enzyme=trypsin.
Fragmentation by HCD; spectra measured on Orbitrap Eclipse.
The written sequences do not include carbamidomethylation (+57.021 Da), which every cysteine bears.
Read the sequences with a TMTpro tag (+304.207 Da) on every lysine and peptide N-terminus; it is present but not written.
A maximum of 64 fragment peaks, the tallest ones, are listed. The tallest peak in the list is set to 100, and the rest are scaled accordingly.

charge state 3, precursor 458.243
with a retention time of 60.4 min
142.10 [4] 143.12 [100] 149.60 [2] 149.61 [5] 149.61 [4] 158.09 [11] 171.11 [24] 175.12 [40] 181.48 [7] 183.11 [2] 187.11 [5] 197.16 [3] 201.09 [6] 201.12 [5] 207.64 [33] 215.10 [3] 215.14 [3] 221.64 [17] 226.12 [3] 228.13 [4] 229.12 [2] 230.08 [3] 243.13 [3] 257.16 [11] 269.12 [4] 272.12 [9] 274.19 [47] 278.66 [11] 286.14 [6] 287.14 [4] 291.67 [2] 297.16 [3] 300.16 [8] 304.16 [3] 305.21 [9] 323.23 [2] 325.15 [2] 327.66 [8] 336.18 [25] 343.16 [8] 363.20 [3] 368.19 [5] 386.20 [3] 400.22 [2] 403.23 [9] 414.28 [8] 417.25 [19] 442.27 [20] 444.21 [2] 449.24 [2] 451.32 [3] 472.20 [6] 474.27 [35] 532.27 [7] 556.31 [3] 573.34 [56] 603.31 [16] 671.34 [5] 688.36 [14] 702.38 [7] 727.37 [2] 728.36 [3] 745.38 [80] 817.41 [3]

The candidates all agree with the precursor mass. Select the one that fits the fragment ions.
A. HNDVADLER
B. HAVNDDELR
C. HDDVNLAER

(A)

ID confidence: 99%
What each peak is: 158.09 -> y1-NH3; 175.12 -> y1; 221.64 -> b1^2+; 278.66 -> b2^2+; 286.14 -> int DVA; 287.14 -> y2-NH3; 300.16 -> int ADL; 304.16 -> y2; 305.21 -> tag ion; 327.66 -> b3-NH3^2+; 336.18 -> b3^2+; 400.22 -> y3-NH3; 414.28 -> a1; 417.25 -> y3; 442.27 -> b1; 532.27 -> y4; 556.31 -> b2; 603.31 -> y5; 671.34 -> b3; 702.38 -> y6; 817.41 -> y7